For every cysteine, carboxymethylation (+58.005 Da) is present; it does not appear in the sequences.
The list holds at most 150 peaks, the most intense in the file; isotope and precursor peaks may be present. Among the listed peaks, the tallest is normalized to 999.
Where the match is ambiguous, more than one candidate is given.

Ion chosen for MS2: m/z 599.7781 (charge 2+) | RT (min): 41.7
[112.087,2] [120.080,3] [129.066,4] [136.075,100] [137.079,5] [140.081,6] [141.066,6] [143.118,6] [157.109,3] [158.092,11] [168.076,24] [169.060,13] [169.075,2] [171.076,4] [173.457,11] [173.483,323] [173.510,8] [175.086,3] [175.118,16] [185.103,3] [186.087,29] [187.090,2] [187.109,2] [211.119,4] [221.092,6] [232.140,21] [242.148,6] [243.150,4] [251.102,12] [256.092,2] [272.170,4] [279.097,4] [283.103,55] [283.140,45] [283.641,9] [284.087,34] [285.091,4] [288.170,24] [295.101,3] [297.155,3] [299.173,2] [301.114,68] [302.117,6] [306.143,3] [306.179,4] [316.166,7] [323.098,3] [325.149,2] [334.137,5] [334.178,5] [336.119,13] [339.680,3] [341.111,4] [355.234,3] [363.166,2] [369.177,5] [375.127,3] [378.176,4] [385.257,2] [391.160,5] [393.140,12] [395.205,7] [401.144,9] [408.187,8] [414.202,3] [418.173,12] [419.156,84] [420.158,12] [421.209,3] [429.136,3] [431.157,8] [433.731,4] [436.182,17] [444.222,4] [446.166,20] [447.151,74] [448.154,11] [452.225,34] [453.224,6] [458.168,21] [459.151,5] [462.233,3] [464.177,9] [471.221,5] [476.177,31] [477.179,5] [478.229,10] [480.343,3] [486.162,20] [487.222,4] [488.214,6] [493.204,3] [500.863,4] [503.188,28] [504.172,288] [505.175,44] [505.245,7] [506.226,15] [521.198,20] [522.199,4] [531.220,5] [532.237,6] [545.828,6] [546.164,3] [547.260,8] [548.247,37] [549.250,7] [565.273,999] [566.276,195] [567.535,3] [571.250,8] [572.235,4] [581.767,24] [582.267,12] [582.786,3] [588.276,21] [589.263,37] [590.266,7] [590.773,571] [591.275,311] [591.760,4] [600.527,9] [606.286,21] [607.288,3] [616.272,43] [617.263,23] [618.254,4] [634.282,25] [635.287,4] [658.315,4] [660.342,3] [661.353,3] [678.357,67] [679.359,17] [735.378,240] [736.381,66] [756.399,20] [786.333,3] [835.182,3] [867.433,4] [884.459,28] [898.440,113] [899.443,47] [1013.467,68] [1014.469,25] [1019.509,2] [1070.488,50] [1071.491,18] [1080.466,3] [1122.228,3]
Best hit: QGDYGIP[Oxidation]GYGR
Confidence in the match: 90%
Calculated monoisotopic mass: 1197.5415 Da; Error: +0.2 ppm; Explained intensity: 80%; Cleavages seen: 10 of 10; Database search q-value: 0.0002; Residues the ladder does not order: none
Labelled peaks: 175.118 [y1+], 232.140 [y2+], 395.205 [y3+], 452.225 [y4+], 565.273 [y5+], 283.140 [y5++], 678.357 [y6+], 339.680 [y6++], 735.378 [y7+], 898.440 [y8+], 1013.467 [y9+], 1070.488 [y10+], 186.087 [b2+], 301.114 [b3+], 464.177 [b4+], 521.198 [b5+], 634.282 [b6+], 157.109 [y1-H2O+], 378.176 [y3-NH3+], 548.247 [y5-NH3+], 168.076 [b2-H2O+], 169.060 [b2-NH3+], 283.103 [b3-H2O+], 284.087 [b3-NH3+], 446.166 [b4-H2O+], 447.151 [b4-NH3+], 503.188 [b5-H2O+], 504.172 [b5-NH3+], 616.272 [b6-H2O+], 158.092 [a2+], 436.182 [a4+], 493.204 [a5+], 606.286 [a6+], 590.773 [p-H2O++], 171.076 [int. P[Oxidation]G], 221.092 [int. YG], 251.102 [int. DY-CO], 279.097 [int. DY], 334.137 [int. P[Oxidation]GY], 334.178 [int. YGI], 336.119 [int. GDY], 391.160 [int. P[Oxidation]GYG], 393.140 [int. GDYG], 112.087 [imm. R-NH3], 136.075 [imm. Y], 137.079 [imm. Y iso1], 187.090 [b2+ iso1], 283.641 [y5++ iso1], 285.091 [b3-NH3+ iso1], 302.117 [b3+ iso1], 448.154 [b4-NH3+ iso1], 505.175 [b5-NH3+ iso1], 522.199 [b5+ iso1], 549.250 [y5-NH3+ iso1], 566.276 [y5+ iso1], 591.275 [p-H2O++ iso1], 607.288 [a6+ iso1], 635.287 [b6+ iso1], 679.359 [y6+ iso1], 736.381 [y7+ iso1], 899.443 [y8+ iso1], 1014.469 [y9+ iso1], 1071.491 [y10+ iso1]

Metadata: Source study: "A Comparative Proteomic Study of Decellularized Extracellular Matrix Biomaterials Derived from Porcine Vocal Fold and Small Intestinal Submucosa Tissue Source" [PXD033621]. The analysed material came from Sus scrofa. Sample conditions: material: small intestinal submucosa; treatment: decellularized (commercial). Protein digestion was performed with trypsin. Which instrument? Orbitrap Fusion.